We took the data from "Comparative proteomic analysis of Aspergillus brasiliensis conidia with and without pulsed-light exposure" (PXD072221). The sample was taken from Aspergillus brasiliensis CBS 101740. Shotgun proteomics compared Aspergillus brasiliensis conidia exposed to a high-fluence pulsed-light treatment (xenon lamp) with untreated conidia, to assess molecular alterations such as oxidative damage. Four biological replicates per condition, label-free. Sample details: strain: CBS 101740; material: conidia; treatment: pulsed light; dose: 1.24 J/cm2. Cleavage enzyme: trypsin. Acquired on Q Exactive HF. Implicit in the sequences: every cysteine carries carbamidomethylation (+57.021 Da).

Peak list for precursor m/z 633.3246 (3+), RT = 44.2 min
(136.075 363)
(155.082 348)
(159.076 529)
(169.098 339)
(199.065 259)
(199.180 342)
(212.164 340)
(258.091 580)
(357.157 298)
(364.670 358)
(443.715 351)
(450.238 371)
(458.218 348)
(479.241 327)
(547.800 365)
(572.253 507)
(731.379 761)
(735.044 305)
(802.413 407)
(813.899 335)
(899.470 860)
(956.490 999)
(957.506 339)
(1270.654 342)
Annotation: y7 at 731.379, y8 +A at 802.413, y9 +P at 899.470, y9^2 at 450.238, y10 +G at 956.490, y13 +TNV at 1270.654, y16^2 +PCV at 813.899, b2 +TG at 159.076, int GP at 155.082, int PA at 169.098, int PC at 258.091, int PCV at 357.157
First choice: TGLPCVTNVGPAGSGHFVK
How sure: 90%
Mods: only the fixed ones
Molecular formula: C83H132N24O25S
Theoretical neutral mass: 1896.9516 Da
Error: +0.2 ppm
Share of listed intensity explained: 59%
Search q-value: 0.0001
Source protein: S-methyl-5'-thioadenosine phosphorylase (ASPBRDRAFT_167317, A0A1L9V204)
Taxon: Aspergillus brasiliensis
Neutral mass: 1896.952 Da